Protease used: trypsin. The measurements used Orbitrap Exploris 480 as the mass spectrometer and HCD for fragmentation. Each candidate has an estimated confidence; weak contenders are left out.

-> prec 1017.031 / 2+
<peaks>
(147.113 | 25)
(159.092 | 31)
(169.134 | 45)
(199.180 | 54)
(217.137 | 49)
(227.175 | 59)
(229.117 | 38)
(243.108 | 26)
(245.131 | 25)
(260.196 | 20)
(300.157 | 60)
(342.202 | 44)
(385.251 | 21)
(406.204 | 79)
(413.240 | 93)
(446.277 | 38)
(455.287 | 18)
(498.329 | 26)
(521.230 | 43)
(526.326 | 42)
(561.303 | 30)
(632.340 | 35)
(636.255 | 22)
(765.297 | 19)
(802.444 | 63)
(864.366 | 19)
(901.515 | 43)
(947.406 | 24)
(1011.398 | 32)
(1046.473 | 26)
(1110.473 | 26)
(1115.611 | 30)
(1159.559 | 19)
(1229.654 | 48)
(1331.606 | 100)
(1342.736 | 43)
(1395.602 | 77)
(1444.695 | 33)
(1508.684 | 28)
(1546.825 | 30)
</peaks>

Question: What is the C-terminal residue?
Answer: It is lysine (K).

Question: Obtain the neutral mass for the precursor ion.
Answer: 2032.047 Da, from (m/z − 1.00728) × 2.

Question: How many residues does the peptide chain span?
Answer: 19 residues in total.

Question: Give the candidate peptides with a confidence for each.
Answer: {"LMGGQGFLNVDVGLADWLK": "99%"}

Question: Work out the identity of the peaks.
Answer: 147.113: y1; 159.092: imm. W; 217.137: a2; 243.108: int(GGQ); 245.131: b2; 260.196: y2; 300.157: int(LAD); 446.277: y3; 561.303: y4; 632.340: y5; 802.444: y7; 901.515: y8; 1115.611: y10; 1229.654: y11; 1342.736: y12; 1546.825: y14

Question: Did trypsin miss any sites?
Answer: No.

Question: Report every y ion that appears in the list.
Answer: y1, y2, y3, y4, y5, y7, y8, y10, y11, y12 and y14.

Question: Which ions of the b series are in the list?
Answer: b2.

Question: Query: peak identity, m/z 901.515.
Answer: m/z 901.515 is due to y8, that is, the last 8 residues (VGLADWLK), charge 1+.